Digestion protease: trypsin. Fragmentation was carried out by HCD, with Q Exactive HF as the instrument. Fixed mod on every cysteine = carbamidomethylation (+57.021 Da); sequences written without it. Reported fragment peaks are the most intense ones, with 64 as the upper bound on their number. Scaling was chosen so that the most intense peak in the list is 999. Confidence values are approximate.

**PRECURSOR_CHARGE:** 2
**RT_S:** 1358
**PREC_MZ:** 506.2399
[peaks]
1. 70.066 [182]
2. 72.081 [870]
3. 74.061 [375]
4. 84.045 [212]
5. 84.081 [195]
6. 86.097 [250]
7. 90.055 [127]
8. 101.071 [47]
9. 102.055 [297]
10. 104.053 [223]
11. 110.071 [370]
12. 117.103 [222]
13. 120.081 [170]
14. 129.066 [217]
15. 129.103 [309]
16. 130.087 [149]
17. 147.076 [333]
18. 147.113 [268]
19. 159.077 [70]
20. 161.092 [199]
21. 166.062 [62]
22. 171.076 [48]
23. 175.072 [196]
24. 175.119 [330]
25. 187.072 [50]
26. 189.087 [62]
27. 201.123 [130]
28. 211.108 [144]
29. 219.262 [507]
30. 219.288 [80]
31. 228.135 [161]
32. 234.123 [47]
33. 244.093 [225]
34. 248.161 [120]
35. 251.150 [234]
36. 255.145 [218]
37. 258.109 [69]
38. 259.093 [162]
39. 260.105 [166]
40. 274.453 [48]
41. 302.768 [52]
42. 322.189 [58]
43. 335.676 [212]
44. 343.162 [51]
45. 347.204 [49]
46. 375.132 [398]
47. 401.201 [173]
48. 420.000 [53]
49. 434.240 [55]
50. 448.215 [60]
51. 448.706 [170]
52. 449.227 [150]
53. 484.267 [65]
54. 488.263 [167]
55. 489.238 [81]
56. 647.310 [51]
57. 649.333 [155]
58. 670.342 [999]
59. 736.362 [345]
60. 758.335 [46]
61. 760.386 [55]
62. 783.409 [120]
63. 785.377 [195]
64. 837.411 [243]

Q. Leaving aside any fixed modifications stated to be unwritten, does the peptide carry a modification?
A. None.

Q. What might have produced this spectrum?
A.
- SSTSTNWTK: 0.99

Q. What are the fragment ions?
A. Imm-T (74.061), Imm-K-NH3 (84.081), y1-H2O (129.103), y1-NH3 (130.087), a2 (147.076), y1 (147.113), b2 (175.072), y2 (248.161), b3-H2O (258.109), y3 (434.240), y5 (649.333), y6 (736.362), y7 (837.411)

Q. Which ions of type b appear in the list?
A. b2.